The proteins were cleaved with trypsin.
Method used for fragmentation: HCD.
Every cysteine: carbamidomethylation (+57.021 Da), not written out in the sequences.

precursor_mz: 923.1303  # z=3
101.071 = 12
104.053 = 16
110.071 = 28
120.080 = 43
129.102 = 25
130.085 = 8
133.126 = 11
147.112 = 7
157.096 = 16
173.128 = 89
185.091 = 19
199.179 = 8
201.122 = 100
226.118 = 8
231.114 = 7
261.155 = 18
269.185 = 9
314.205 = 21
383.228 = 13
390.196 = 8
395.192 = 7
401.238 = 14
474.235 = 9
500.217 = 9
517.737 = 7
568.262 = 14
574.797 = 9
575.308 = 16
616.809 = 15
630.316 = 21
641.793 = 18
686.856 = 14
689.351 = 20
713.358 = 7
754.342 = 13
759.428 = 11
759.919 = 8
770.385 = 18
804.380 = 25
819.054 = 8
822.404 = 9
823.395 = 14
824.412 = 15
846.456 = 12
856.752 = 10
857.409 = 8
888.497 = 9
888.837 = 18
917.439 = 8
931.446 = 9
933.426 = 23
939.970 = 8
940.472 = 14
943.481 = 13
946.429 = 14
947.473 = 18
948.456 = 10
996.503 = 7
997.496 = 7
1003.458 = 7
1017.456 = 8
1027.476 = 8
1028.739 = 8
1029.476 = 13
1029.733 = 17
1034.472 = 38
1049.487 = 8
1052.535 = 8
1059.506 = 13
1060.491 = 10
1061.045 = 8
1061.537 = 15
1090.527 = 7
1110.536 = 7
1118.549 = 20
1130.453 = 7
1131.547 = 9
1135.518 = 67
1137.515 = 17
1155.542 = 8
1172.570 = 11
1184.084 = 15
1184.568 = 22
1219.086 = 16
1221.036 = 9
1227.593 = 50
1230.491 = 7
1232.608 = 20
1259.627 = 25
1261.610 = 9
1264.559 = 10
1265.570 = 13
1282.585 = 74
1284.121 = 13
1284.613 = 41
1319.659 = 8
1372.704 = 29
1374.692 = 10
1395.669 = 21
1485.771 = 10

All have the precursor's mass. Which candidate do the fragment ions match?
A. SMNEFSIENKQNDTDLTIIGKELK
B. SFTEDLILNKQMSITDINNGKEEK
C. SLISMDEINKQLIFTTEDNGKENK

The peptide is SLISMDEINKQLIFTTEDNGKENK (C). Matches (b and y ions) = 1 for A, 1 for B and 29 for C.

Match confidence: 99%
Peak labels:
101.071: Imm-Q
104.053: Imm-M
120.080: Imm-F
129.102: y1-H2O
130.085: y1-NH3
147.112: y1
173.128: a2
201.122: b2
261.155: y2
314.205: b3
383.228: b4-H2O
390.196: y3
401.238: b4
517.737: y9++
568.262: y10++
575.308: y5
630.316: b11++
641.793: y11++
686.856: b12++
689.351: y6
804.380: y7
917.439: parent-NH3+++
933.426: y8
939.970: y16++
940.472: y16++ isotope
996.503: y17++
1003.458: b9
1017.456: y9-NH3
1034.472: y9
1052.535: y18-NH3++
1061.045: y18++
1118.549: y19++
1135.518: y10
1184.084: y20++
1219.086: y21-NH3++
1227.593: y21++
1259.627: b11
1264.559: y11-H2O
1265.570: y11-NH3
1282.585: y11
1284.121: y22++
1372.704: b12
1395.669: y12
1485.771: b13